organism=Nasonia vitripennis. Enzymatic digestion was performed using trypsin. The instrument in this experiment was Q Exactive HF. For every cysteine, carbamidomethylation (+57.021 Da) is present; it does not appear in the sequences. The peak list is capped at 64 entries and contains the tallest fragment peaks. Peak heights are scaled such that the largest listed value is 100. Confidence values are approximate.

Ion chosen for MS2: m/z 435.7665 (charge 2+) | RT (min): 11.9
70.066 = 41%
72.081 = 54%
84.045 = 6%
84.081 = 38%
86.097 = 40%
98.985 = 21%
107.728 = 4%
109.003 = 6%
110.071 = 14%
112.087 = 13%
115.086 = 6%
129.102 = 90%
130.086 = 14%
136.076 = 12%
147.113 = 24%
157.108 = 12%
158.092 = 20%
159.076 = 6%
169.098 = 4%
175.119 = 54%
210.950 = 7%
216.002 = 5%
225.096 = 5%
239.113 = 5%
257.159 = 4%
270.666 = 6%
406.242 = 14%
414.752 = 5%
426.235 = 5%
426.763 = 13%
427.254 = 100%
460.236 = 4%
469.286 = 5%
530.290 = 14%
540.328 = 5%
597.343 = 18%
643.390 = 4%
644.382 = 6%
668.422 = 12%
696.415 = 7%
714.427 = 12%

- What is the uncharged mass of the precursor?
  Result 869.518 Da; calc: (m/z − 1.00728) × 2.

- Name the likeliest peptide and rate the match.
  RALQAGVR - 99%

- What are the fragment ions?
  72.081 -> immonium V; 84.045 -> immonium Q-NH3; 86.097 -> immonium L/I; 112.087 -> immonium R-NH3; 157.108 -> y1-H2O; 158.092 -> y1-NH3; 175.119 -> y1; 257.159 -> y2-NH3; 270.666 -> b5^2; 426.763 -> parent-H2O^2; 427.254 -> parent-NH3^2; 469.286 -> b4; 540.328 -> b5; 597.343 -> b6; 643.390 -> y6; 668.422 -> a7; 696.415 -> b7; 714.427 -> y7

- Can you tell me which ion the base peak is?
  The ion observed at m/z 427.254 is parent-NH3^2. It represents the whole peptide after loss of ammonia.